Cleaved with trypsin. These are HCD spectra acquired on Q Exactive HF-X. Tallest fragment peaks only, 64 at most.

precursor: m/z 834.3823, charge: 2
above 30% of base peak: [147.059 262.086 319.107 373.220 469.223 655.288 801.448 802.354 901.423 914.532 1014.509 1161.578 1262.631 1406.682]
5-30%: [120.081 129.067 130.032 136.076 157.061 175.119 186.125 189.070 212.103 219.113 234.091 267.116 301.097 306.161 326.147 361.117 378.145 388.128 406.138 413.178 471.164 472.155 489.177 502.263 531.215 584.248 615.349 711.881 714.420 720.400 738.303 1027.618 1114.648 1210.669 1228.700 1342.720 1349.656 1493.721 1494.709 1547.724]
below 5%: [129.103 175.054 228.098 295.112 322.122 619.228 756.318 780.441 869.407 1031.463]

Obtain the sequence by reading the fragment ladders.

Precursor m/z 834.3823 at 2+ works out to 1666.750 Da neutral mass.

y series, C-terminal end first, starting from the mass of water plus a proton (19.018):
y1 175.119: +156.101 = R
y2 306.161: +131.042 = M
y3 469.223: +163.062 = Y
y4 584.248: +115.025 = D
y5 655.288: +71.040 = A
y6 802.354: +147.066 = F
y7 901.423: +99.069 = V
y8 1014.509: +113.086 = L/I
y9 1161.578: +147.069 = F
y10 1262.631: +101.053 = T
y11 1349.656: +87.025 = S
y12 1406.682: +57.026 = G
y13 1493.721: +87.039 = S
From the end of the y ladder to the whole peptide (MH+): 174.04 = a gap, left open

Series: b; read from: N-terminus; start: a proton (1.007):
b2 262.086: +261.079 = possibly C(+57.02) + T, or M(+15.99) + N (order not shown)
b3 319.107: +57.021 = G
b4 406.138: +87.031 = S

These steps get as far as (174.04 Da)SGSTFLVFADYMR, leaving the gaps open. Each L may be isoleucine.

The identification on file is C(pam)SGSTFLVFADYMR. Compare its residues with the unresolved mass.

The gap of 174.04 is C(pam), calculated 174.046.
The peptide's calculated mass is 1666.748 Da.

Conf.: good
Peak assignments:
y1	175.119
y2	306.161
y3	469.223
y4	584.248
y5	655.288
y6	802.354
y7	901.423
y8	1014.509
y9	1161.578
y10	1262.631
y11	1349.656
y12	1406.682
y13	1493.721
b2	262.086
b3	319.107
b4	406.138
b3-18	301.097
b4-18	388.128
b5-18	489.177
a1	147.059
a2	234.091
a4	378.145
internal FA	219.113
internal YM-28	267.116
internal YM	295.112
immonium F	120.081
immonium Y	136.076